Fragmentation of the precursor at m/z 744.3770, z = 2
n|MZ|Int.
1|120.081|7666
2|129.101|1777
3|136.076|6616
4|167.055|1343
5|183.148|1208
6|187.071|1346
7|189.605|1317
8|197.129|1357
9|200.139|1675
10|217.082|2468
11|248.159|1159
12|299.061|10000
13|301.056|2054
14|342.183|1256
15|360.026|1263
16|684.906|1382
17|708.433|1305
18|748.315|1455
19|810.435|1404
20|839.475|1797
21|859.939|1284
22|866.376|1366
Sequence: ESMTSLMYAIITK
Reliability: 0.90
Not ruled out: none close
PTMs: none | Formula: C65H110N14O21S2 | Calculated mass: 1486.7411 Da | Share of listed intensity explained: 29% | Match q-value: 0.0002 | Protein: Uncharacterized protein (Tb03.48K5.840, Q582N1) | Residues: 168-180 | Taxon: Trypanosoma brucei | Precursor neutral mass: 1486.739 Da | Stretches of unproven order: E1-S2, M3-L6, Y8-I11, T12-K13
Fragment ions:
y1-H2O 129.10
imm(Y) 136.08
b2 217.08
y2 248.16
y6 708.43
y7 839.48

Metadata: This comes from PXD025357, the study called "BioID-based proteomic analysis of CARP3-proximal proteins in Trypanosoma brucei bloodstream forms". The sample was obtained from Trypanosoma brucei. Conditions of this sample: material: cells; time: bloodstream form. Protein cleavage by trypsin. Note that the instrument was Q Exactive. Charge deconvolution was applied to those fragments whose charge was readable.